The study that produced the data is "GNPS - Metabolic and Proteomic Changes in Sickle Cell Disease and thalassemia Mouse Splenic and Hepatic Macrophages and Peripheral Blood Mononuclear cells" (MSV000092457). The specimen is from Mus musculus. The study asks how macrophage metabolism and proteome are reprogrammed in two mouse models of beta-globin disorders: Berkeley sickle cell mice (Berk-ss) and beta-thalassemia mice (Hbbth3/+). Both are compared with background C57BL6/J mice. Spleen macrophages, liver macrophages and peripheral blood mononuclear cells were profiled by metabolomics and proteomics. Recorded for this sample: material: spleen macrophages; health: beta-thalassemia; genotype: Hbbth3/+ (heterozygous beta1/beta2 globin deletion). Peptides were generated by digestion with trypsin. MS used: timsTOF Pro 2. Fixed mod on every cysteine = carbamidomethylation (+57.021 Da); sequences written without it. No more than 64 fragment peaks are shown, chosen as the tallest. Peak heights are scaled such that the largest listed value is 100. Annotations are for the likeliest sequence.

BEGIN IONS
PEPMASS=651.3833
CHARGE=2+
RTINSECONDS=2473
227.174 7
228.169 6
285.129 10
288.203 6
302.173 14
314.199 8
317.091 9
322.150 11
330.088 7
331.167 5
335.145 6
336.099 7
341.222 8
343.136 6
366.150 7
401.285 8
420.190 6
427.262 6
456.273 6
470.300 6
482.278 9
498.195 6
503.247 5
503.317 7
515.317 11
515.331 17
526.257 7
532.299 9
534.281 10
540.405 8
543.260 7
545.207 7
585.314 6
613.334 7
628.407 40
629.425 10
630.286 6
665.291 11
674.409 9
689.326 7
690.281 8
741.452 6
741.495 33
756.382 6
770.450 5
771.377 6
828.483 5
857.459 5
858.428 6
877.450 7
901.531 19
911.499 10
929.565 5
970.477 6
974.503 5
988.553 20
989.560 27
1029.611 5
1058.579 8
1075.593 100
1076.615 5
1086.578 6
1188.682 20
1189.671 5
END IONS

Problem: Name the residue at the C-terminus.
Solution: The residue is arginine (R).

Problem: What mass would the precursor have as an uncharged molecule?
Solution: That works out to 1300.752 Da: (m/z − 1.00728) × 2.

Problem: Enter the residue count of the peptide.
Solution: Number of residues: 11.

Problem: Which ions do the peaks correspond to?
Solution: [(288.203, "y2"), (401.285, "y3"), (515.331, "y4"), (628.407, "y5"), (741.495, "y6"), (901.531, "y7"), (988.553, "y8"), (1075.593, "y9"), (1188.682, "y10"), (227.174, "b2"), (1058.579, "y9-NH3"), (543.260, "b5-H2O")]

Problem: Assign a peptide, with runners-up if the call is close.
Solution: ILSSCLLNLIR
Confidence in the match: near certain, 99%